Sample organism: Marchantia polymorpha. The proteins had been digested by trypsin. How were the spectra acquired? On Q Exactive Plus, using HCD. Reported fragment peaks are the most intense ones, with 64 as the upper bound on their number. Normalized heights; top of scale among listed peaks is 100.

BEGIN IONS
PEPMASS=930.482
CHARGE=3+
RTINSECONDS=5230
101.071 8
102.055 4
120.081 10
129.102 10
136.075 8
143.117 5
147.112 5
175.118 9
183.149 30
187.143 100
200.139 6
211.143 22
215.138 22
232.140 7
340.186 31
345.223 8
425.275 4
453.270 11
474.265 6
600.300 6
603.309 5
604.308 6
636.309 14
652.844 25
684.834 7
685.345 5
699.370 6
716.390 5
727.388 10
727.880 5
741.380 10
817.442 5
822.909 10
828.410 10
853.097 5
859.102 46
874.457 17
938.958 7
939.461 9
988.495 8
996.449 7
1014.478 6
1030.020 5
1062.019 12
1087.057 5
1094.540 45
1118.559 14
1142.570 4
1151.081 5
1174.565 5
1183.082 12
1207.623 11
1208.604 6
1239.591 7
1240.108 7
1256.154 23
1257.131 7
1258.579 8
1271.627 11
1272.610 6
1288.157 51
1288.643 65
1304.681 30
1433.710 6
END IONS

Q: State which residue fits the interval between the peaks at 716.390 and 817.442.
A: Here the gap is 101.052, a match for threonine (T) with its residue mass of 101.048.

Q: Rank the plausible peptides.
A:
#1 TIPLEIM[Oxidation]VEGEKEPIYGGTLEELGR: 99%

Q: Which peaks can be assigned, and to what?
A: y1 175.118 | y2 232.140 | y3 345.223 | y4 474.265 | y5 603.309 | y6 716.390 | y7 817.442 | y8 874.457 | y10 1094.540 | y11 1207.623 | y11++ 604.308 | y12 1304.681 | y12++ 652.844 | y13 1433.710 | y17++ 938.958 | y18++ 988.495 | y19++ 1062.019 | y20++ 1118.559 | y21++ 1183.082 | y23++ 1288.157 | y23+++ 859.102 | b2 215.138 | b4 425.275 | y6-NH3 699.370 | y19-CH4SO++ 1030.020 | y21-CH4SO++ 1151.081 | y21-NH3++ 1174.565 | y23-CH4SO++ 1256.154 | a2 187.143 | IP-CO internal 183.149 | IP internal 211.143 | PLE internal 340.186 | IPLE internal 453.270 | PLEIM[Oxidation] internal 600.300 | imm E 102.055 | imm Y 136.075 | y17++ M+1 939.461